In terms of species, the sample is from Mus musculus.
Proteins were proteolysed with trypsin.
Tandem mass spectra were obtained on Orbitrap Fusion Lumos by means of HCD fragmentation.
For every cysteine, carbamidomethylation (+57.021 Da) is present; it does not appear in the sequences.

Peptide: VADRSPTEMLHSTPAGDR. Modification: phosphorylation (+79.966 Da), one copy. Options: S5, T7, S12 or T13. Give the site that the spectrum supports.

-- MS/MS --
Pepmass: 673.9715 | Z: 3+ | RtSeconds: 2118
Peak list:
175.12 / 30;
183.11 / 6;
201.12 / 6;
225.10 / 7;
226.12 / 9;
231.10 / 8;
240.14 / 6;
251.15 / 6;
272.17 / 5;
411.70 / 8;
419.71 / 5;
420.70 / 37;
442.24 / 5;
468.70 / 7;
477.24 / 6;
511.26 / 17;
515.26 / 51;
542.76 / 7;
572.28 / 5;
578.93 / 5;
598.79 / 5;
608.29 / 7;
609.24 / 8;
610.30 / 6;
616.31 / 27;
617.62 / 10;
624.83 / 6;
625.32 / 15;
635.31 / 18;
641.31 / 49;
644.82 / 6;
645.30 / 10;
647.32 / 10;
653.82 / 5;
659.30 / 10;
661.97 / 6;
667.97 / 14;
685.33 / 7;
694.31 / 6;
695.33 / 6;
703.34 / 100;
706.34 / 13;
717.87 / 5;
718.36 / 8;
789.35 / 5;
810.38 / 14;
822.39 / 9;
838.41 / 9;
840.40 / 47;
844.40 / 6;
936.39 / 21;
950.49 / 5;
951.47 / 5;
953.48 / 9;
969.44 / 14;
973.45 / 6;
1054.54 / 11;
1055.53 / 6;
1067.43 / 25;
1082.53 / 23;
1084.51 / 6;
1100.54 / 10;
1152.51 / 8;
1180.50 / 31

With the modification at S5, the peptide reads VADRS[+79.9663]PTEMLHSTPAGDR. For b5 at 609.24 and y13++ at 706.34, S5 gives a match and placement on T7 gives none. The fragment evidence, y8++ at 420.70, y7 at 703.34 and y8 at 840.40, agrees with S5 but not with S12. There is a fit between y8++ at 420.70, y7 at 703.34 and y8 at 840.40 and S5, and none between y8++ at 420.70, y7 at 703.34 and y8 at 840.40 and T13.

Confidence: almost certain, 99%
Marked peaks:
mz,ion
175.12,y1
515.26,y5
616.31,y6
703.34,y7
840.40,y8
420.70,y8++
953.48,y9
477.24,y9++
1084.51,y10
542.76,y10++
706.34,y13++
578.93,y15+++
442.24,b4
609.24,b5
936.39,b8
468.70,b8++
1067.43,b9
1180.50,b10
659.30,b11++
685.33,y7-H2O
822.39,y8-H2O
411.70,y8-H2O++
511.26,b5-H3PO4
838.41,b8-H3PO4
419.71,b8-H3PO4++
969.44,b9-H3PO4
1082.53,b10-H3PO4
610.30,b11-H3PO4++
653.82,b12-H3PO4++
1152.51,a10
641.31,p-H3PO4+++
667.97,p-H2O+++
225.10,internal-HS
226.12,internal-PAG
231.10,internal-TE
251.15,internal-LH
572.28,internal-PTEML